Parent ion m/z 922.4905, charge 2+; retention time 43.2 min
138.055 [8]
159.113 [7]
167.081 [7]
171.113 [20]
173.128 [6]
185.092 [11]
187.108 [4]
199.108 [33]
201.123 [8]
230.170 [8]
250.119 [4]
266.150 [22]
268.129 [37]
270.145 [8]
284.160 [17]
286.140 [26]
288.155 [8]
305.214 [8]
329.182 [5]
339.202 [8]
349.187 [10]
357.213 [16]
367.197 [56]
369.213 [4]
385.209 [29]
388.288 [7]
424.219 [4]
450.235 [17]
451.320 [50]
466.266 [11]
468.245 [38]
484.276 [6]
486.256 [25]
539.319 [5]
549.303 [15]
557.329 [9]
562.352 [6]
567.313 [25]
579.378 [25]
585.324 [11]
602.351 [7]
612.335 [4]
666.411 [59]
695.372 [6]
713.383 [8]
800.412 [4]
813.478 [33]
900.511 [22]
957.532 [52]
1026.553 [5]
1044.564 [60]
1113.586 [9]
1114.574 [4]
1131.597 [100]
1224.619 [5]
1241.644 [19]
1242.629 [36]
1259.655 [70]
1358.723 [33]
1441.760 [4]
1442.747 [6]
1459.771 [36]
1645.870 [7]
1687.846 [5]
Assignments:
159.11 internal-SV-CO
167.08 internal-PS-H2O
171.11 a2
173.13 internal-VT-CO
185.09 internal-PS
187.11 internal-SV
199.11 b2
201.12 internal-VT
266.15 internal-PSV-H2O
268.13 b3-H2O
270.15 internal-SVT-H2O
284.16 internal-PSV
286.14 b3
288.16 internal-SVT
305.21 cleaved tag
329.18 internal-TVQ
357.21 a4
367.20 b4-H2O
385.21 b4
451.32 y1
468.25 b5-H2O
484.28 internal-PSVTV
486.26 b5
557.33 a6
562.35 y2-NH3
567.31 b6-H2O
579.38 y2
585.32 b6
612.34 internal-PSVTVQ
666.41 y3
695.37 b7-H2O
713.38 b7
800.41 b8
813.48 y4
900.51 y5
957.53 y6
1026.55 y7-H2O
1044.56 y7
1113.59 y8-H2O
1114.57 y8-NH3
1131.60 y8
1241.64 y9-H2O
1242.63 y9-NH3
1259.66 y9
1358.72 y10
1441.76 y11-H2O
1442.75 y11-NH3
1459.77 y11
1645.87 y13
Suggested sequence: TPSVTVQSSGSFSQK(tmtpro)
ID confidence: very high
Modified residues: a TMTpro tag on K15; Calculated monoisotopic mass: 1842.9648 Da; Error: +0.9 ppm; Intensity explained: 90%; Backbone bonds with an ion: 13 of 14; Neutral mass: 1842.966 Da; Order taken from the database: T1-P2

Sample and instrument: The sample comes from Rattus norvegicus. The sample: material: hippocampus; time: young adult (8 weeks old at start); tmt mix: ethanol gavage and water gavage rats; fraction: 20. Proteolysis: trypsin. The instrument was Q Exactive HF.